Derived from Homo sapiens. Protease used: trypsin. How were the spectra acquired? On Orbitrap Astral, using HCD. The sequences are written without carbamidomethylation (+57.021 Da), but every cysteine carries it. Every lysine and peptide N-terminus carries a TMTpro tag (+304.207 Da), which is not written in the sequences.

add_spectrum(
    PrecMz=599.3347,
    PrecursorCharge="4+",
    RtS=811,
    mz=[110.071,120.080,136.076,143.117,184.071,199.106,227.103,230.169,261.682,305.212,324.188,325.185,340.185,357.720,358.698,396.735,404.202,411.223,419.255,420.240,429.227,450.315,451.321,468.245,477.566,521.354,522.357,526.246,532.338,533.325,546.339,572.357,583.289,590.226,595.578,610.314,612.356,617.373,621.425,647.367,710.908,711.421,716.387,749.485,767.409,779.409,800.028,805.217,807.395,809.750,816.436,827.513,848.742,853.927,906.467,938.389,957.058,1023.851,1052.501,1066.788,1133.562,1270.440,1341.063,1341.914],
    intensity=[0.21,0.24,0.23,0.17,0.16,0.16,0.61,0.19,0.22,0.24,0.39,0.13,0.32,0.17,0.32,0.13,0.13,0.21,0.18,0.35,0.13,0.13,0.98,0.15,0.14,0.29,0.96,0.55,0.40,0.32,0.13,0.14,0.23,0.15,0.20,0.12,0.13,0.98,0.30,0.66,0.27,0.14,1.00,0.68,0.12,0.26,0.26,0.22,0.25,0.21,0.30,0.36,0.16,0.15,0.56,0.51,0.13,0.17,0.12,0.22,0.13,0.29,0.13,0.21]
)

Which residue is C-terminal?
K, that is, lysine.

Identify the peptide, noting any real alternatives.
DLNCVPEIADTLGAVAK - 0.99

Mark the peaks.
y2++ 261.682
cleaved tag 305.212
int(PEI) 340.185
int(PEIA) 411.223
b1 420.240
y1 451.321
y2 522.357
int(PEIAD) 526.246
b2 533.325
y3 621.425
b3 647.367
y5 749.485
b4 807.395
b5 906.467